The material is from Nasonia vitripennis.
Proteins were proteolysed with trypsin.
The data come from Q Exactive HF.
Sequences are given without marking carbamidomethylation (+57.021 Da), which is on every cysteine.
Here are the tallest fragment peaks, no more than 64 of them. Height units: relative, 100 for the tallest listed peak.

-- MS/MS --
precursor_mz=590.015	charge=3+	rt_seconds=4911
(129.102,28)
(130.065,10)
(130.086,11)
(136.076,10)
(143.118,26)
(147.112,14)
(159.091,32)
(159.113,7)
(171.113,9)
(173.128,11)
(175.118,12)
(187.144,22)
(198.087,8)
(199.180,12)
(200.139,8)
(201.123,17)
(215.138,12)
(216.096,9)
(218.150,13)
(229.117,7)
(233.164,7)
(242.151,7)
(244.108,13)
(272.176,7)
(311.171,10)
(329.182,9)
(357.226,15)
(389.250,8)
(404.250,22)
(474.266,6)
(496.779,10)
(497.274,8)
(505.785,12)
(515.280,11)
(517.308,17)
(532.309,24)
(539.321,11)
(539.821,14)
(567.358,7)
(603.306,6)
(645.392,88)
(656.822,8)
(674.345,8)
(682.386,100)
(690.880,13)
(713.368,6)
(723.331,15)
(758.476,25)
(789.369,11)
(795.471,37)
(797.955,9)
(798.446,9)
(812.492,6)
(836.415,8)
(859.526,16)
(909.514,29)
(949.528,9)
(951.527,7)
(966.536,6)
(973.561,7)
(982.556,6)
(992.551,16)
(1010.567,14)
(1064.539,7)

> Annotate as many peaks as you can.
b6 = 682.386, y6 = 645.392, b7 = 795.471, b8 = 909.514, y1-H2O = 129.102, internal VA-CO = 143.118, y7 = 758.476, y5 = 532.309, internal TI-CO = 187.144, y4 = 404.250, b2 = 201.123, y8 = 859.526, b9-H2O = 992.551, b3 = 357.226, y1 = 147.112, b9 = 1010.567, y2 = 218.150, b9^2+ = 505.785, internal TI = 215.138, y5-NH3 = 515.280, a2 = 173.128, y1-NH3 = 130.086, internal INT-H2O = 311.171, b9-H2O^2+ = 496.779, internal NT = 216.096, internal VA = 171.113, internal INT = 329.182, b9-NH3^2+ = 497.274, y2-H2O = 200.139, internal NT-H2O = 198.087, internal IQ = 242.151, y9 = 973.561, internal LD = 229.117, b5 = 567.358, y3^2+ = 159.113

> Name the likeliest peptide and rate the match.
SLRPLDINTIIQSVAK [99%]